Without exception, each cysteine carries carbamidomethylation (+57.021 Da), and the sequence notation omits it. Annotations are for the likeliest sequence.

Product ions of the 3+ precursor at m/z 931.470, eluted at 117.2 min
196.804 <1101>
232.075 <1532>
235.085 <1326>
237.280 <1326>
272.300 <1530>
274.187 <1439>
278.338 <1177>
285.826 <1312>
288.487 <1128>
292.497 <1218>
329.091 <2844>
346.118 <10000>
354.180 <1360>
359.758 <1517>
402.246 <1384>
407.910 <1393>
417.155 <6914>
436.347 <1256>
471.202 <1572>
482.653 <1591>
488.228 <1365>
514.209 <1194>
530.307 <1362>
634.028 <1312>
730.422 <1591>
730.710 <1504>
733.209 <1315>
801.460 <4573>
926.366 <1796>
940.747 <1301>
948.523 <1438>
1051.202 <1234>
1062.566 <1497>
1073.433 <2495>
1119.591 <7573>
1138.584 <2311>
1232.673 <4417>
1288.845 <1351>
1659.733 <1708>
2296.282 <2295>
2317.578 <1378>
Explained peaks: y2 274.187, y3 402.246, y4 530.307, y6 730.422, y7 801.460, y8 948.523, y9 1062.566, y10 1119.591, y11 1232.673, b3 346.118, b4 417.155, b3-NH3 329.091
Likeliest peptide: CGQAVSVSDFPLWLLGNFATVQQVR (fairly high, 90%)
PTMs: only the fixed ones; Chemical formula: C126H194N34O36S; Residues whose order the peaks leave open: C1-Q3, V5-L14, T20-V21, V24-R25

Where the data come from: Peptides were produced with trypsin as the protease. Note that the instrument was Q Exactive.